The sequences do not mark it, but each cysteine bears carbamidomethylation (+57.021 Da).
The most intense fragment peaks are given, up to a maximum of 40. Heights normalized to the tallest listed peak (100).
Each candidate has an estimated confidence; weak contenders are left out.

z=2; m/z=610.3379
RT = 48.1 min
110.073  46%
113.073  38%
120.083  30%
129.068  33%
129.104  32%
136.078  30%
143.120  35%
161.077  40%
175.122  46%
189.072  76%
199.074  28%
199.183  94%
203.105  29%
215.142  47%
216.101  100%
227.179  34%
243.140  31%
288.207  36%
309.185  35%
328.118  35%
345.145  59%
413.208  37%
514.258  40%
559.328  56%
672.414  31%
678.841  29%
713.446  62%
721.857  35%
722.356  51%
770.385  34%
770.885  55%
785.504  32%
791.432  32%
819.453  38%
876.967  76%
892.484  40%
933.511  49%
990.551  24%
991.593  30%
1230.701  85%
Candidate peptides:
- VDITSVESITR	0.90
Modifications: none; Intensity explained: 7%; Bonds covered: 3 of 10; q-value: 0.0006; Protein: Short chain dehydrogenase (RAK27_00845, A0AAW9K4E1); Precursor neutral mass: 1218.661 Da
Peaks accounted for: 175.122 = y1, 791.432 = y7, 892.484 = y8

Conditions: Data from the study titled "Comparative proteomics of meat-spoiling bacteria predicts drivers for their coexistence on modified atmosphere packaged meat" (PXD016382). Experimental condition: material: bacterial cells; medium: meat simulation medium; time: exponential growth phase. Protein cleavage by trypsin. The instrument in this experiment was Q Exactive HF-X; ions were fragmented by HCD.